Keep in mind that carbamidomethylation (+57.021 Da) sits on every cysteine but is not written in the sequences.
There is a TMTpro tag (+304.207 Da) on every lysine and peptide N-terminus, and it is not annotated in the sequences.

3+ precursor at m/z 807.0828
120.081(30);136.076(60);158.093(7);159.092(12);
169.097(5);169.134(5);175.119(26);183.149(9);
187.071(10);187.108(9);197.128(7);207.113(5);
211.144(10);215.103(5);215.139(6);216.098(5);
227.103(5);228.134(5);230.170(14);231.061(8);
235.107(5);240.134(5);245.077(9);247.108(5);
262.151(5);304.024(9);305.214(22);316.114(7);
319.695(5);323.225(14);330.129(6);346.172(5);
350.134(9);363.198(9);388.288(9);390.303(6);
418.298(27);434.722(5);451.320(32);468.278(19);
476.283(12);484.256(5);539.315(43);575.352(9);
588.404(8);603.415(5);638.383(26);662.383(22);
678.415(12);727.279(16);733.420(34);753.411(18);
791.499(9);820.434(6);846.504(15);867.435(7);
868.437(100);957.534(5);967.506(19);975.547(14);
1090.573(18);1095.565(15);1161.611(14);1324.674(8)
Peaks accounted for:
175.119,y(1) +R
262.151,y(2) +S
363.198,y(3) +T
476.283,y(4) +L
575.352,y(5) +V
662.383,y(6) +S
733.420,y(7) +A
846.504,y(8) +I
975.547,y(9) +E
1090.573,y(10) +D
1161.611,y(11) +A
1324.674,y(12) +Y
468.278,b(1) +Y
539.315,b(2) +A
638.383,b(3) +V
753.411,b(4) +D
868.437,b(5) +D
967.506,b(6) +V
1095.565,b(7) +Q
158.093,y(1)-NH3
346.172,y(3)-NH3
957.534,y(9)-H2O
169.097,SV-H2O internal
187.071,AD internal
187.108,SV internal
197.128,LT-H2O internal
207.113,YA-CO internal
215.103,VD internal
215.139,LT internal
228.134,VQ internal
231.061,DD internal
235.107,YA internal
245.077,DE internal
316.114,ADE internal
330.129,VDD internal
350.134,YAD internal
136.076,imm(Y)
305.214,tag ion
Proposed peptides:
- YAVDDVQYADEIASVLTSR (secure)
PTMs: only the fixed ones
Formula: C100[13C]7H168N24[15N]2O37
Share of listed intensity explained: 69%
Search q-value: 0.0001
Neutral mass: 2418.227 Da
Order taken from the database: none

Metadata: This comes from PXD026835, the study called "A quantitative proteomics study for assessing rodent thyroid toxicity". The origin of the sample is Rattus norvegicus. Sample conditions: strain: Wistar (RjHan:WI), male; material: liver; fraction: 2. Peptides were generated by digestion with trypsin. The peptide ions were fragmented by HCD; the mass spectrometer was Q Exactive HF.